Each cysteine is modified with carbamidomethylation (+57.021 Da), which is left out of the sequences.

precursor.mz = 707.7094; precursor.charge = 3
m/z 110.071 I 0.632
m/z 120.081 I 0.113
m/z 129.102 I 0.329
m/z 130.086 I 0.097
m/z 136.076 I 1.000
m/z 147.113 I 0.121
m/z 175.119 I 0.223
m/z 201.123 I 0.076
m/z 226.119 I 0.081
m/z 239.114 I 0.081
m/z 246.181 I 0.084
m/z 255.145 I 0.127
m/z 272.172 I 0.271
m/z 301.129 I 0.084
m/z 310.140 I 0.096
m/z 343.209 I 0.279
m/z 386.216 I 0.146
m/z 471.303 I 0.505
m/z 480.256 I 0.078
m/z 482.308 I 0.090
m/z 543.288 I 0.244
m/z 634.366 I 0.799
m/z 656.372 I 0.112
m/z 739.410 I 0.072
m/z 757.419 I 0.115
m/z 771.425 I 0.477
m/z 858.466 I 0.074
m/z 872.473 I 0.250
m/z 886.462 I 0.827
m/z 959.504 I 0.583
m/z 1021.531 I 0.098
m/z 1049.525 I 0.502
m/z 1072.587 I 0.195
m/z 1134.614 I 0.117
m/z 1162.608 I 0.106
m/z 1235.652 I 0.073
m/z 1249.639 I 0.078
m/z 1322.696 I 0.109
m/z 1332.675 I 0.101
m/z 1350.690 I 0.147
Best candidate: LSRADLTEYLSTHYKAPR
Estimated confidence: high
Not ruled out: nothing close
PTMs: none
Formula: C94H149N27O29
From protein: Cytochrome b-c1 complex subunit 1, mitochondrial (UQCRC1, P31930)
Species: Homo sapiens
Observed mass: 2120.106 Da
Order not shown by the fragments: L1-S2, R3-D5
Assigned peaks:
136.076: imm Y
886.462: b(8)
634.366: y(5)
110.071: imm H
959.504: y(8)
471.303: y(4)
1049.525: b(9)
771.425: y(6)
343.209: y(3)
272.172: y(2)
872.473: y(7)
543.288: b(5)
175.119: y(1)
1072.587: y(9)
1350.690: b(12)
386.216: y(6)^2
255.145: y(2)-NH3
1134.614: a(10)
757.419: b(7)
656.372: b(6)
1322.696: a(12)
1162.608: b(10)
1332.675: b(12)-H2O
1021.531: a(9)
301.129: int. HY
239.114: int. TH
480.256: y(8)^2
1249.639: b(11)
201.123: b(2)
858.466: a(8)
1235.652: y(10)
739.410: b(7)-H2O

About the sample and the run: organism=Homo sapiens. The sample: clinical group: histologically normal; time: adult; material: rectum; extract: basic reversed-phase peptide fractionation; method: basic reversed-phase fractionation, LTQ Orbitrap Elite; fraction: 21. The proteins had been digested by trypsin. Fragmentation used: HCD.